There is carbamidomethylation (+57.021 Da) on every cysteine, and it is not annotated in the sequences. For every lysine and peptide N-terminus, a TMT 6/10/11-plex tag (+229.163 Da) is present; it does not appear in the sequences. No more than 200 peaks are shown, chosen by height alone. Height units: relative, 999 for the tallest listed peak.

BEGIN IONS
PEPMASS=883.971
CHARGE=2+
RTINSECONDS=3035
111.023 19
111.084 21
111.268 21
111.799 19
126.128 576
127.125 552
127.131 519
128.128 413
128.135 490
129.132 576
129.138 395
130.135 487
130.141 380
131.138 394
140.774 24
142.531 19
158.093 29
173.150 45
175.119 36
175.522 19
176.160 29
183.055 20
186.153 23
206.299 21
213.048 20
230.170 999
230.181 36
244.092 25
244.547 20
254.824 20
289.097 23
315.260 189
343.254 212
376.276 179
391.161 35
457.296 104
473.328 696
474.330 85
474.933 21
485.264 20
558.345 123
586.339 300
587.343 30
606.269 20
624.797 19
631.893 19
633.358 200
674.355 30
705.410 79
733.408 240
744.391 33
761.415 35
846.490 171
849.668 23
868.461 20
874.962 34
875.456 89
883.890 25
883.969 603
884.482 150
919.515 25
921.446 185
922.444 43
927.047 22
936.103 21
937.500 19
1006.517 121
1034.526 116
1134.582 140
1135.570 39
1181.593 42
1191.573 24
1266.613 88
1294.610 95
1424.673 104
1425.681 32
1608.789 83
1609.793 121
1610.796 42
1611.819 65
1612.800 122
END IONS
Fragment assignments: y1 +K 376.276; y2 +P 473.328; y3 +C 633.358; y4 +Q 761.415; y5 +C 921.446; y6 +L 1034.526; y7 +F 1181.593; y9 +NE 1424.673; b1 +I 343.254; b2 +N 457.296; b3 +E 586.339; b4 +F 733.408; b5 +L 846.490; b6 +C 1006.517; b7 +Q 1134.582; b8 +C 1294.610; y4-NH3 744.391; a1 315.260; a3 558.345; a4 705.410; a8 1266.613; precursor-H2O 2+ 874.962; precursor-NH3 2+ 875.456; precursor 2+ 883.969; int. NE 244.092; int. CQ 289.097; int. NEF 391.161; cleaved tag 230.170; tag reporter 126.128; tag reporter 127.125; tag reporter 127.131; tag reporter 128.128; tag reporter 128.135; tag reporter 129.132; tag reporter 129.138; tag reporter 130.135; tag reporter 130.141; tag reporter 131.138; y2 isotope 474.330; b3 isotope 587.343; y5 isotope 922.444; y9 isotope 1425.681
Peptide matches:
  INEFLCQCPK [secure]
Elemental formula: C72[13C]8H129N17[15N]2O21S2; Intensity explained: 88%; From protein: Neurogenic locus notch homolog protein 1 (Notch1, Q07008); Protein positions: 509-518

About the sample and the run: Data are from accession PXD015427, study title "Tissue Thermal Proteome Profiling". This one is from Rattus norvegicus. Thermal proteome profiling is applied to tissues from animals dosed with the histone deacetylase inhibitor panobinostat, and to whole blood, to map proteome-wide thermal stability and organ-specific target and off-target engagement. Samples heated across a temperature range are multiplexed with TMT10 labels, so each run holds several temperature points. Proteolysis was carried out with trypsin. Mass spectrometer Q Exactive, fragmentation HCD.